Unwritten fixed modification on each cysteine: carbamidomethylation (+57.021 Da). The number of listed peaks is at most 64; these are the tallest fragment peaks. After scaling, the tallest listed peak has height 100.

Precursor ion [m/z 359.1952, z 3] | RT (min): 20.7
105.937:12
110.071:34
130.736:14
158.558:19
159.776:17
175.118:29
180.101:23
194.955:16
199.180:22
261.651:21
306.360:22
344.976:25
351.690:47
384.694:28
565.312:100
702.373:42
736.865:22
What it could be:
1) LLM(ox)HYQVR	90%
Modifications: oxidation on M3
Molecular formula: C48H78N14O12S
Monoisotopic mass: 1074.5644 Da
Precursor mass error: -0.6 ppm
Intensity explained: 56%
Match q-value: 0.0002
Protein: Multifunctional protein URA2 (URA2, P07259)
Protein positions: 2080-2087
Residues whose order the peaks leave open: L1-M3, Y5-V7
Ions assigned:
m/z 175.12: y1+
m/z 565.31: y4+
m/z 702.37: y5+
m/z 351.69: y5++
m/z 199.18: a2+
m/z 110.07: H immonium

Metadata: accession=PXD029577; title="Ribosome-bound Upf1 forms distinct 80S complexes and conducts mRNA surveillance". Derived from Saccharomyces cerevisiae. Experimental condition: method: Orbitrap Fusion Lumos, C-terminal FLAG tag dataset. Digestion protease: trypsin.